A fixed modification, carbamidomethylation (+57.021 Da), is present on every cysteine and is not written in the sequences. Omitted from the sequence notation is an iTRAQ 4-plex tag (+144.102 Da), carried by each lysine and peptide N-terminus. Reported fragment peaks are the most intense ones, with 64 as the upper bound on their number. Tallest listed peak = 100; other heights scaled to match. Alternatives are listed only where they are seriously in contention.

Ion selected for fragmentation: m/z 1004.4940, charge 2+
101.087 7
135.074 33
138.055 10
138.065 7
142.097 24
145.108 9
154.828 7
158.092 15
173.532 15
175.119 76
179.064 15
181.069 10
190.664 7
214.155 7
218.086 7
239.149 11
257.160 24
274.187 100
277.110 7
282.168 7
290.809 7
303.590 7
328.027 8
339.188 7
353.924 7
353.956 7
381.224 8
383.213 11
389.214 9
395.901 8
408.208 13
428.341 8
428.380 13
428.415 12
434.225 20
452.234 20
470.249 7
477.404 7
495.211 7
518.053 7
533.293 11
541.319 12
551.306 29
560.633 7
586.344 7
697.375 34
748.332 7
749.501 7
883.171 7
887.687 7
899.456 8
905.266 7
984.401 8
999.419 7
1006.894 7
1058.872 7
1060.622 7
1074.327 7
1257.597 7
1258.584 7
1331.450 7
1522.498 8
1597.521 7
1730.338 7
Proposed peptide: HTSVQTTSSGSGPFTDVR (90%)
Elemental formula: C81[13C]3H134N25[15N]O31 | Bond coverage: 7 of 17 | Protein match: Fibronectin (FN1, P02751) | Location: 273-290 | Neutral mass: 2006.973 Da | Stretches of unproven order: V4-Q5, T6-T15
Ion assignments:
m/z 145.108: cleaved tag
m/z 158.092: y1-NH3
m/z 175.119: y1
m/z 257.160: y2-NH3
m/z 274.187: y2
m/z 282.168: b1
m/z 383.213: b2
m/z 389.214: y3
m/z 452.234: b3-H2O
m/z 470.249: b3
m/z 551.306: b4-H2O
m/z 697.375: b5

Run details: The specimen is from Homo sapiens. Recorded for this sample: material: brain vessel tissue; groups in itraq mix: control and three intracranial aneurysm subgroups (pooled). The digesting enzyme was trypsin. Precursors were fragmented using HCD; instrument: LTQ Orbitrap.